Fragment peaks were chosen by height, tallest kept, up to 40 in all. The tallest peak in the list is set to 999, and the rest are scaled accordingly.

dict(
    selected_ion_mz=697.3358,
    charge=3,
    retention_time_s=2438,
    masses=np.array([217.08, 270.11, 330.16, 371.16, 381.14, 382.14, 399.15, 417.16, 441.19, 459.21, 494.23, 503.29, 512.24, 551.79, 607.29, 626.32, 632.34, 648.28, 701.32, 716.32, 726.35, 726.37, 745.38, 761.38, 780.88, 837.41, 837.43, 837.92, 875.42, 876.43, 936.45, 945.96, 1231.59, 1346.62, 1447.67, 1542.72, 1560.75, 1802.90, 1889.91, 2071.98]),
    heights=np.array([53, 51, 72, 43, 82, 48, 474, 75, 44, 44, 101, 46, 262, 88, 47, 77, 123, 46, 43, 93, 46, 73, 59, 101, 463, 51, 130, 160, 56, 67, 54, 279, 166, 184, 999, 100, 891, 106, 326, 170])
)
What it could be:
- EASELITDENLNEEEAKR (prob. 99%)
Mods: none
Chemical formula: C85H140N24O37
Calculated monoisotopic mass: 2088.9811 Da
Intensity explained: 78%
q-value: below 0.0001
Protein match: Type I restriction enzyme endonuclease subunit (Fjoh_4396, A5FBL4)
Protein's organism: Flavobacterium johnsoniae
Residues whose order the peaks leave open: E1-A2, N10-L11, E15-R18
Matched peaks: int SE at 217.08 | b(3)-H2O at 270.11 | int SEL at 330.16 | b(4)-H2O at 399.15 | b(4) at 417.16 | int ITDE at 459.21 | y(4) at 503.29 | b(5)-H2O at 512.24 | y(9)++ at 551.79 | y(10)-H2O++ at 607.29 | y(5) at 632.34 | b(7)-H2O at 726.37 | y(6) at 761.38 | y(13)++ at 780.88 | y(14)++ at 837.43 | y(7) at 875.42 | y(16)-H2O++ at 936.45 | y(10) at 1231.59 | y(11) at 1346.62 | y(12) at 1447.67 | y(13)-H2O at 1542.72 | y(13) at 1560.75 | y(15) at 1802.90 | y(16) at 1889.91

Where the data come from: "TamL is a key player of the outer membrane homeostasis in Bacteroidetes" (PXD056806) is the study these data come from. Taxon: Flavobacterium johnsoniae. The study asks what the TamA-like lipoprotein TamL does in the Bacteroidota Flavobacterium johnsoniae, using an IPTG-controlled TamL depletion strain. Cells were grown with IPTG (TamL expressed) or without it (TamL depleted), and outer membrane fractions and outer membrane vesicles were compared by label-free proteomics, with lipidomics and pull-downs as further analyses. Protease used: trypsin. The instrument was timsTOF Pro.